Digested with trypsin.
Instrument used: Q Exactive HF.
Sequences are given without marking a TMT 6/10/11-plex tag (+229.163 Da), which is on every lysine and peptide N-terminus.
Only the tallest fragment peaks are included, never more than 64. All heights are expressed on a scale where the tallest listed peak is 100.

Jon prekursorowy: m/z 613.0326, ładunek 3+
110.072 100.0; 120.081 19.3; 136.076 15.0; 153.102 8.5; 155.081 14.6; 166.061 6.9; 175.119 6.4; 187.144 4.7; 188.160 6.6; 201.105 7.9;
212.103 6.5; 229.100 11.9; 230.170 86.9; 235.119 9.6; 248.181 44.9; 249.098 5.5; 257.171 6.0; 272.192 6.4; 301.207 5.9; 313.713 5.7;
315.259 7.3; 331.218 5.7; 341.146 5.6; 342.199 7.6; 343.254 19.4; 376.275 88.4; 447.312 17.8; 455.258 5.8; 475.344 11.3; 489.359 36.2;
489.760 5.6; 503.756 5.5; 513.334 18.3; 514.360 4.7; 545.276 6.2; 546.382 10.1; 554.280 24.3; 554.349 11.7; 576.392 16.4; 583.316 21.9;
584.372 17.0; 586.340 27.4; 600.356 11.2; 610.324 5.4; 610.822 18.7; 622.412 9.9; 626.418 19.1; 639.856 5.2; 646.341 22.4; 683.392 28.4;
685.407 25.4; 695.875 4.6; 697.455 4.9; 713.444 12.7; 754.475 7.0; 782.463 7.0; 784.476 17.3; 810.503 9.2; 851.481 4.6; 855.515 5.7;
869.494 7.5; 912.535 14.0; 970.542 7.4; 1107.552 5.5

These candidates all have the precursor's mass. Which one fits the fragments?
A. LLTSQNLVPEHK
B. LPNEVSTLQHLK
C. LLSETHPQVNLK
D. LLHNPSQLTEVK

(B)
Matching the b and y ions to the spectrum gives 4 for A, 11 for B, 3 for C and 3 for D.

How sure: 0.99
Marked peaks: imm H (110.07), y1+ (376.28), cleaved tag (230.17), y2+ (489.36), b4+ (683.39), b1+ (343.25), y3+ (626.42), b3+ (554.35), b6+ (869.49), b7+ (970.54), a1+ (315.26), b5+ (782.46), y4+ (754.48), y3++ (313.71), int PNE (341.15), b6-H2O+ (851.48)
Probable second peptide in the scan: AEIGIAMGSGTAVAK, charge 3, m/z 612.02; its peaks: y2+ (447.31), y3+ (546.38), b4+ (600.36), b5+ (713.44), b6+ (784.48)